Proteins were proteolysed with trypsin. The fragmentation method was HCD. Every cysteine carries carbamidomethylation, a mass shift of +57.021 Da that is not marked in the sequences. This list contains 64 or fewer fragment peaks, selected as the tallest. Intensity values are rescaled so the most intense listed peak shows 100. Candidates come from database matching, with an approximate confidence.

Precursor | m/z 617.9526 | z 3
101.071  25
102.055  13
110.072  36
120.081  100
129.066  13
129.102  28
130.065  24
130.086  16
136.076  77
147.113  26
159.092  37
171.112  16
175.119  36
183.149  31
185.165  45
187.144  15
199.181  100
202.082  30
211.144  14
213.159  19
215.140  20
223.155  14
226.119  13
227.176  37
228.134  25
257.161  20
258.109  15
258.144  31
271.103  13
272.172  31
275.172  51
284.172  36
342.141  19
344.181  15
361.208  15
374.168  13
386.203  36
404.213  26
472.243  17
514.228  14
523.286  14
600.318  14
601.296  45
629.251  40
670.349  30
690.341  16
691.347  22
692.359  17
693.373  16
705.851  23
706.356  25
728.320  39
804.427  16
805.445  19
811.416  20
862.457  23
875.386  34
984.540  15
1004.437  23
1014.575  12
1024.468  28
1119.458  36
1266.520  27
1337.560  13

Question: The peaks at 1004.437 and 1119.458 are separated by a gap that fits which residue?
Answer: The residue matching the gap of 115.021 is aspartate (D), residue mass 115.027.

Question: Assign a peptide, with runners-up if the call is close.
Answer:
- ILNSSAFDEFVDDDHK (prob. 99%)

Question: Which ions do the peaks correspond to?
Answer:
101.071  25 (?)
102.055  13 (imm(E))
110.072  36 (imm(H))
120.081  100 (imm(F))
129.066  13 (?)
129.102  28 (y1-H2O)
130.065  24 (?)
130.086  16 (y1-NH3)
136.076  77 (?)
147.113  26 (y1)
159.092  37 (?)
171.112  16 (?)
175.119  36 (?)
183.149  31 (?)
185.165  45 (?)
187.144  15 (?)
199.181  100 (a2)
202.082  30 (?)
211.144  14 (?)
213.159  19 (?)
215.140  20 (?)
223.155  14 (?)
226.119  13 (?)
227.176  37 (b2)
228.134  25 (?)
257.161  20 (?)
258.109  15 (?)
258.144  31 (?)
271.103  13 (?)
272.172  31 (?)
275.172  51 (?)
284.172  36 (y2)
342.141  19 (?)
344.181  15 (?)
361.208  15 (?)
374.168  13 (?)
386.203  36 (?)
404.213  26 (?)
472.243  17 (?)
514.228  14 (y4)
523.286  14 (?)
600.318  14 (?)
601.296  45 (?)
629.251  40 (y5)
670.349  30 (?)
690.341  16 (?)
691.347  22 (?)
692.359  17 (?)
693.373  16 (?)
705.851  23 (?)
706.356  25 (?)
728.320  39 (y6)
804.427  16 (?)
805.445  19 (?)
811.416  20 (?)
862.457  23 (?)
875.386  34 (y7)
984.540  15 (?)
1004.437  23 (y8)
1014.575  12 (?)
1024.468  28 (?)
1119.458  36 (y9)
1266.520  27 (y10)
1337.560  13 (y11)

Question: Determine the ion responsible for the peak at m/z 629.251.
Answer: m/z 629.251 represents y5, namely the last 5 residues (DDDHK), charge 1+.